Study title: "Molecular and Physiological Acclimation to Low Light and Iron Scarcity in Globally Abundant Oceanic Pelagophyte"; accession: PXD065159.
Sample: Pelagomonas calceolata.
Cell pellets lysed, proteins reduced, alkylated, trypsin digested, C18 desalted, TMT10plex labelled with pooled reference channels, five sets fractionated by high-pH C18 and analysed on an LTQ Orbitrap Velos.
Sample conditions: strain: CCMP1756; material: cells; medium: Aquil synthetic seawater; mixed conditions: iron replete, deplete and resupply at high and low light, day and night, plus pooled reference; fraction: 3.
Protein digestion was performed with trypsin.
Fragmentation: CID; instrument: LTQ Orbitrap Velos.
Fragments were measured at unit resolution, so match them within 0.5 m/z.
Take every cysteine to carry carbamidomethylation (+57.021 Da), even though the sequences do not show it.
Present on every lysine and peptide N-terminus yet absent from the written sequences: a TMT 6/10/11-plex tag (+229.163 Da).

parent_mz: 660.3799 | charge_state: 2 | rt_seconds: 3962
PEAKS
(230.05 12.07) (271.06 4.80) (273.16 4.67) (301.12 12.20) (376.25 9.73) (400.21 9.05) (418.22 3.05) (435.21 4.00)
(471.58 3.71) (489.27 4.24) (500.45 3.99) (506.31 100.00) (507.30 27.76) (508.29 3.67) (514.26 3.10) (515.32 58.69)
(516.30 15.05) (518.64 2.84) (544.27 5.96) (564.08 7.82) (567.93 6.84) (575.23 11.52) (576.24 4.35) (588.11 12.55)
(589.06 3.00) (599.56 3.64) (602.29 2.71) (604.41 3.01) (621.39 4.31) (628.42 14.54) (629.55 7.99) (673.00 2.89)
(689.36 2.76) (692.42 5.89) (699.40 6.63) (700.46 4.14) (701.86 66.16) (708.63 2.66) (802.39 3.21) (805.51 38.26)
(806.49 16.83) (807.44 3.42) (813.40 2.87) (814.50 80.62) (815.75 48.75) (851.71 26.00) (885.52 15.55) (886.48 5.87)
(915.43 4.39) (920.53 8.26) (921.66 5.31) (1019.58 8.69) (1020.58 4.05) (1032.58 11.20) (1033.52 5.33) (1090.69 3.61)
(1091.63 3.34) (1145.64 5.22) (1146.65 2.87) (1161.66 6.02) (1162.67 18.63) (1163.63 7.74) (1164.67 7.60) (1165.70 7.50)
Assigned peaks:
435.21: y3 +FLR
506.31: y4 +A
621.39: y5 +D
692.42: y6 +A
805.51: y7 +I
920.53: y8 +D
1019.58: y9 +V
301.12: b1 +A
400.21: b2 +V
515.32: b3 +D
628.42: b4 +I
699.40: b5 +A
814.50: b6 +D
885.52: b7 +A
1032.58: b8 +F
1145.64: b9 +L
418.22: y3-17
489.27: y4-17
604.41: y5-17
273.16: a1
507.30: y4 13C
516.30: b3 13C
629.55: b4 13C
806.49: y7 13C
886.48: b7 13C
921.66: y8 13C
1020.58: y9 13C
1033.52: b8 13C
1146.65: b9 13C
Call: AVDIADAFLR (high)
PTMs: only the fixed ones | Theoretical neutral mass: 1318.7448 Da | Share of listed intensity explained: 60% | Species: Pelagomonas calceolata | Precursor neutral mass: 1318.745 Da | Residues whose order the peaks leave open: none